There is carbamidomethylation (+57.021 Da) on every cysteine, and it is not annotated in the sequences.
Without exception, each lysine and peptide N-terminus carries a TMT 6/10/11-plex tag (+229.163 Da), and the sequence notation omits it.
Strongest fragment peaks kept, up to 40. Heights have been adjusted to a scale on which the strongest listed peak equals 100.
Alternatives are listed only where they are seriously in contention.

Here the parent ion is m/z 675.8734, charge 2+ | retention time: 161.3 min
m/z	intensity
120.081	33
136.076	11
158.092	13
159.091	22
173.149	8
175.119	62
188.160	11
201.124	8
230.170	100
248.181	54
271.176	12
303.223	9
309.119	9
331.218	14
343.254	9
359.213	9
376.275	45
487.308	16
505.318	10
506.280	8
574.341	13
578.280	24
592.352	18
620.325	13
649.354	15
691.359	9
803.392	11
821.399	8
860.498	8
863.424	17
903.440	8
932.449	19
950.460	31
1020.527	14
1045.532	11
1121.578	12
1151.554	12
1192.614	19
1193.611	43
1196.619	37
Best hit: TCSVWSLLR
ID confidence: confident, 99%
Lower-ranked matches: none in contention
Mods: only the fixed ones
Formula: C57[13C]4H100N15[15N]O16S
Calculated mass: 1349.7328 Da
Share of listed intensity explained: 44%
Source protein: Phosphatidylinositol-3,5-bisphosphate 3-phosphatase MTMR3 (MTMR3, Q13615)
Position in protein: 533-541
Observed mass: 1349.732 Da
Identified fragments: intact tag (230.170), y1 (175.119), b6 (950.460), b3 (578.280), imm W (159.091), b6-H2O (932.449), b5 (863.424), b1 (331.218), y8 (1020.527), y1-NH3 (158.092), y2-NH3 (271.176), b7-H2O (1045.532), a1 (303.223), y7 (860.498)

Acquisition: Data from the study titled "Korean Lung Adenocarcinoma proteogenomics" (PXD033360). The sample was prepared from Homo sapiens. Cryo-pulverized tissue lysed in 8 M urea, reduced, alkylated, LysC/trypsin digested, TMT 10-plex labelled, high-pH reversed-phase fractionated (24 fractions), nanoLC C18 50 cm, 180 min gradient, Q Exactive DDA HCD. Recorded for this sample: material: lung tissue; clinical group: never-smoker lung adenocarcinoma without EGFR or ALK alteration; extract: tryptic peptides, high-pH reversed-phase fraction, global proteome; fraction: 21. The sample was digested using trypsin. MS instrument: Q Exactive | fragmentation: HCD.